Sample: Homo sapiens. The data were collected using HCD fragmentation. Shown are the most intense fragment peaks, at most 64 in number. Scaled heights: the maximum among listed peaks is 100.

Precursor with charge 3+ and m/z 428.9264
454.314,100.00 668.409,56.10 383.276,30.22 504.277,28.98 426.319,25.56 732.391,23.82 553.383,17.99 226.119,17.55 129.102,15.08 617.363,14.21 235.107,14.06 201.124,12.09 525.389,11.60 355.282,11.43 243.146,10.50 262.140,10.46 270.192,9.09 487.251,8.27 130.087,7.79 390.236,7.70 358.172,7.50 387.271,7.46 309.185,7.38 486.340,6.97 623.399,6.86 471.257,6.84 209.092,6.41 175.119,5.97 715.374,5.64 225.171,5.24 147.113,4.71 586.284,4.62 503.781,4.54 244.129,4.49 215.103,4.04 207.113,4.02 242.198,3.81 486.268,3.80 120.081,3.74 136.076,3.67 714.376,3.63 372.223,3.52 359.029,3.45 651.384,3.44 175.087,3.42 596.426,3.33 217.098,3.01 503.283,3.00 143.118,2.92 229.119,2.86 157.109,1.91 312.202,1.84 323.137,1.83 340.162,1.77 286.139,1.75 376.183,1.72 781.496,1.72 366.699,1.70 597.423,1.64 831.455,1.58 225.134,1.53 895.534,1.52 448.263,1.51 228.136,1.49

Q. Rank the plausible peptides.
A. {"RIIAVDINKDK": "99%"}

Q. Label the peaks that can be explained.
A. 147.113 = y1 | 262.140 = y2 | 390.236 = y3 | 504.277 = y4 | 617.363 = y5 | 309.185 = y5++ | 732.391 = y6 | 366.699 = y6++ | 831.455 = y7 | 270.192 = b2 | 383.276 = b3 | 454.314 = b4 | 553.383 = b5 | 668.409 = b6 | 781.496 = b7 | 895.534 = b8 | 129.102 = y1-H2O | 130.087 = y1-NH3 | 244.129 = y2-H2O | 372.223 = y3-H2O | 486.268 = y4-H2O | 487.251 = y4-NH3 | 714.376 = y6-H2O | 651.384 = b6-NH3 | 242.198 = a2 | 355.282 = a3 | 426.319 = a4 | 525.389 = a5 | 201.124 = internal-DI-CO | 215.103 = internal-VD | 228.136 = internal-IN | 229.119 = internal-DI | 243.146 = internal-NK | 286.139 = internal-AVD | 358.172 = internal-NKD | 471.257 = internal-DINK

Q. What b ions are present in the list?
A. b2, b3, b4, b5, b6, b7 and b8.

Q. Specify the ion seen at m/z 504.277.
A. m/z 504.277 = y4; the last 4 residues (NKDK), charge 1+.

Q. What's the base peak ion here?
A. The peak at m/z 454.314 comes from b4, that is, the first 4 residues (RIIA), charge 1+.